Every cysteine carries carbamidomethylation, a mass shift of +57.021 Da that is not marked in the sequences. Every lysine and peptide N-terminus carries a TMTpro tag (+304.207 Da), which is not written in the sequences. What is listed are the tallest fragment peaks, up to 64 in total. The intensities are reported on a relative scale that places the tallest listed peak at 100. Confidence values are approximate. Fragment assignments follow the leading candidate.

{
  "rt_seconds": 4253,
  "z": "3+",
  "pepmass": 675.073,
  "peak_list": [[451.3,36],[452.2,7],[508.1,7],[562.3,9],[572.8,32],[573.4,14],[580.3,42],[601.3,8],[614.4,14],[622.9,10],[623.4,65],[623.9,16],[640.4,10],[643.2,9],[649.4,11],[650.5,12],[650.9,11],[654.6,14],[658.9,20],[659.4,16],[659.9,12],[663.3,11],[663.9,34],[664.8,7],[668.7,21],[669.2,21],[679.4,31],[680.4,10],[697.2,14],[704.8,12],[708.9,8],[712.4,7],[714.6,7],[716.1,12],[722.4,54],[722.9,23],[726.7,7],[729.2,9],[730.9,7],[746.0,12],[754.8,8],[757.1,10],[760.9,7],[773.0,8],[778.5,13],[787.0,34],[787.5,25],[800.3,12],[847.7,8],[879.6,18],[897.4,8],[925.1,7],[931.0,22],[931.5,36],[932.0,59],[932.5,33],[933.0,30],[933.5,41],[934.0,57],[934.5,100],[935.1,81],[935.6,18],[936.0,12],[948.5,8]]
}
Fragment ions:
451.3: y1
580.3: y2
679.4: y3
778.5: y4
879.6: y5
572.8: b4²⁺
623.4: b5²⁺
722.4: b7²⁺
787.0: b8²⁺
669.2: prec-H2O³⁺
452.2: y1+i
680.4: y3+i
Candidate: KFMETVVEK (high)
Modified residues: only the fixed ones; Formula: C74[13C]21H158N14[15N]6O24S; Explained intensity: 27%; Bonds covered: 5 of 8; Source protein: Clusterin (CLU, A0A5F7ZJ02); Location: 469-477; Taxon: Macaca mulatta; Neutral mass: 2022.197 Da; Cleavage: one end was not made by the enzyme; Residues whose order the peaks leave open: K1-E4

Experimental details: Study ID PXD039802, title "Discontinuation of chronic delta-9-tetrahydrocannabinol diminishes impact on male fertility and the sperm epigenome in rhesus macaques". The analysed material came from Macaca mulatta. Sample conditions: run type: fraction series; material: seminal fluid; mixed conditions: pre-THC, moderate THC, heavy THC and post-discontinuation samples plus pooled reference. Cleaved with trypsin. Spectra from Orbitrap Fusion. Fragment masses are of low resolution, good to about 0.5 m/z.